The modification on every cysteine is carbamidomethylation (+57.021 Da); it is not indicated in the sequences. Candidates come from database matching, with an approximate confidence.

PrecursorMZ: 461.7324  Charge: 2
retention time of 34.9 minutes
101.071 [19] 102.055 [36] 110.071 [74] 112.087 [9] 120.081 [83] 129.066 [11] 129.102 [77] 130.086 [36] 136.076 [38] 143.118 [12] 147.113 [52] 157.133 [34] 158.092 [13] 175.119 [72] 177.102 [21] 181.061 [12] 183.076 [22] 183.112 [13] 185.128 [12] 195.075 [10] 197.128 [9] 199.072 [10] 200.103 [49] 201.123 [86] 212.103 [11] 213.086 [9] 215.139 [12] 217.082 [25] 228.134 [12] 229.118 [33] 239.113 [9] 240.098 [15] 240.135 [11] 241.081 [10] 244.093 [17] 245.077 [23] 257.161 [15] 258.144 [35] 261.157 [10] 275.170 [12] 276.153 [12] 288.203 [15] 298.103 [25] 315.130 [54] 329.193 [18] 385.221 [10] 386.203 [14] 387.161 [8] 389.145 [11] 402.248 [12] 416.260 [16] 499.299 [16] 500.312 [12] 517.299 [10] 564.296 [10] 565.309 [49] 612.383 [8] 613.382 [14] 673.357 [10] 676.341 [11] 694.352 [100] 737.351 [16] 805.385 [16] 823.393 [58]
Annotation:
y1 +R: 175.119
y2 +L: 288.203
y3 +N: 402.248
y4 +Y: 565.309
y5 +E: 694.352
y6 +E: 823.393
b2 +VE: 229.118
y1-NH3: 158.092
y3-NH3: 385.221
y5-H2O: 676.341
y6-H2O: 805.385
a2: 201.123
immonium E: 102.055
immonium R-NH3: 112.087
immonium Y: 136.076
Peptide: VEEYNLR (highly likely, 90%)
PTMs: none | Theoretical neutral mass: 921.4556 Da | Error: -5.8 ppm | Explained intensity: 35% | Bonds covered: 6 of 6 | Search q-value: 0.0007 | Organism: Homo sapiens | Measured neutral mass: 921.450 Da

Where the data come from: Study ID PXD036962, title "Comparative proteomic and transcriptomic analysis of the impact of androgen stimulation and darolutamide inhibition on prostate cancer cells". Origin (species): Homo sapiens. The sample: strain: VCaP; material: prostate cancer cell line. The digestion used trypsin. The peptide ions were fragmented by HCD; the mass spectrometer was Q Exactive Plus.